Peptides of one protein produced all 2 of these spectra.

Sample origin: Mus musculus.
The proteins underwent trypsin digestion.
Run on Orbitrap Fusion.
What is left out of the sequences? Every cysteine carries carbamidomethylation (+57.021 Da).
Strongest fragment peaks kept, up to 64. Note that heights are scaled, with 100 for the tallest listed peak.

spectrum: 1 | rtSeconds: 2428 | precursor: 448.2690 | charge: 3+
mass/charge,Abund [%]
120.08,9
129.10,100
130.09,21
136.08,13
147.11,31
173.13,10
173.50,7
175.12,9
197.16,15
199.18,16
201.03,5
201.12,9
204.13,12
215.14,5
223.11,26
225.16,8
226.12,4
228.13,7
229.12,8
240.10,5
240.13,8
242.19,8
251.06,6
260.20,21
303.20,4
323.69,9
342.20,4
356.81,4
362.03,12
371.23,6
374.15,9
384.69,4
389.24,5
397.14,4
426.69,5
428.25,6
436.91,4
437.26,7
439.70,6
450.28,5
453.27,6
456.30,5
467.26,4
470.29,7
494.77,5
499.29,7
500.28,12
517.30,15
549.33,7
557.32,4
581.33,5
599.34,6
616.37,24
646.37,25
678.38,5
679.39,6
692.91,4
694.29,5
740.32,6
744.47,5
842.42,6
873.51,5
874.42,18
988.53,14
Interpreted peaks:
147.11 y1 +K
260.20 y2 +L
389.24 y3 +E
517.30 y4 +Q
616.37 y5 +V
744.47 y6 +K
873.51 y7 +E
437.26 y7++
988.53 y8 +D
494.77 y8++
242.19 b2 +KL
470.29 b4 +ID
599.34 b5 +E
129.10 y1-H2O
130.09 y1-NH3
371.23 y3-H2O
499.29 y4-H2O
500.28 y4-NH3
428.25 y7-H2O++
225.16 b2-NH3
453.27 b4-NH3
581.33 b5-H2O
342.20 int LID
Interpretation: KLIDEKVQELK
Conf.: 0.99

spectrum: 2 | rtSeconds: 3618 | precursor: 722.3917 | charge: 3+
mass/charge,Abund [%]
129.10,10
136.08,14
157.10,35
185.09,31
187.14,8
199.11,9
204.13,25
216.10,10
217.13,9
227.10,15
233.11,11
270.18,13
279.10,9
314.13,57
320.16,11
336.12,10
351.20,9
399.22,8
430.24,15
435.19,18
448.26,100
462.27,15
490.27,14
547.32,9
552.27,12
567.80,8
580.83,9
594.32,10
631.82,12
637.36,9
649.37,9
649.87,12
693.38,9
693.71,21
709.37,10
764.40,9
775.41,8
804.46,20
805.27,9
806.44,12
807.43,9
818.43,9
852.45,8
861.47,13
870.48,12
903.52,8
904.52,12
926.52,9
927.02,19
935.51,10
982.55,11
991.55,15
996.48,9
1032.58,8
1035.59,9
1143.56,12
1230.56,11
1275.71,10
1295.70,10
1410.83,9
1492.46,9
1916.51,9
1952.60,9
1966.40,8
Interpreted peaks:
204.13 y2 +GK
351.20 y3 +F
448.26 y4 +P
547.32 y5 +V
804.46 y8 +TGV
903.52 y9 +V
1032.58 y10 +E
580.83 y11++ +K
649.37 y12++ +H
1410.83 y13 +L
926.52 y17++
693.38 y19+++ +PE
185.09 b2 +SP
314.13 b3 +E
631.82 b11++
129.10 y1-H2O
430.24 y4-H2O
861.47 y16-NH3++
982.55 y18-NH3++
157.10 a2
199.11 int PE-CO
227.10 int PE
649.87 y12++ iso1
693.71 y19+++ iso1
927.02 y17++ iso1
Interpretation: SPEIQEALHKEVTGVVPFGK
Conf.: 0.99

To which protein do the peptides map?
Sterol 26-hydroxylase, mitochondrial (Cyp27a1, Q9DBG1).

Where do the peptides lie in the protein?
KLIDEKVQELK (286-296), SPEIQEALHKEVTGVVPFGK (356-375).

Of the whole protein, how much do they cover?
Together they cover 31 out of 533 residues (6%).